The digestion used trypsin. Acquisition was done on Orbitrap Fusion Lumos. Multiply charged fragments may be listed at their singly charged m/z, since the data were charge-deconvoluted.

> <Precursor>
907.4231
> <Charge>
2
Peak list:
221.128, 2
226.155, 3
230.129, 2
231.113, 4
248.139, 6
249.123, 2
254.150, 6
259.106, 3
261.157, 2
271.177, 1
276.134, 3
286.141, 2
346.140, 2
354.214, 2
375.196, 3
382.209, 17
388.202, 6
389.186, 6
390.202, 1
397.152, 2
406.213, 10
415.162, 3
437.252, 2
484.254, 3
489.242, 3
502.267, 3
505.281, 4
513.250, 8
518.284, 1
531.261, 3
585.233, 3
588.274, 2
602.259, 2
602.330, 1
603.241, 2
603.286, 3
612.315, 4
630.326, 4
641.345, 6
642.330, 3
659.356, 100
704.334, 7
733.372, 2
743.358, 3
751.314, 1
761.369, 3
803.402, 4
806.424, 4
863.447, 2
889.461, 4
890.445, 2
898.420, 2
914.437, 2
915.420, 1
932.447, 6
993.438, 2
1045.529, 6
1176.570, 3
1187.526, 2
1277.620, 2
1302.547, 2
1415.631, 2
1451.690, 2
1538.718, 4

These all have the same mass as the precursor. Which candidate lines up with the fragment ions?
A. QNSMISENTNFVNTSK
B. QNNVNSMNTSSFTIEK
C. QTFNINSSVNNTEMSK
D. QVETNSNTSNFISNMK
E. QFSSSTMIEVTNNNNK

(E)

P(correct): 0.99
Peaks accounted for: a2 248.139; b2-NH3 259.106; y2 261.157; b2 276.134; b3-NH3 346.140; y3 375.196; y4 489.242; y5 603.286; y6 704.334; b7-H2O 751.314; y7 803.402; prec-H2O++ 898.420; y8-H2O 914.437; y8-NH3 915.420; y8 932.447; b9-H2O 993.438; y9 1045.529; y10 1176.570; y11 1277.620; y13 1451.690; y14 1538.718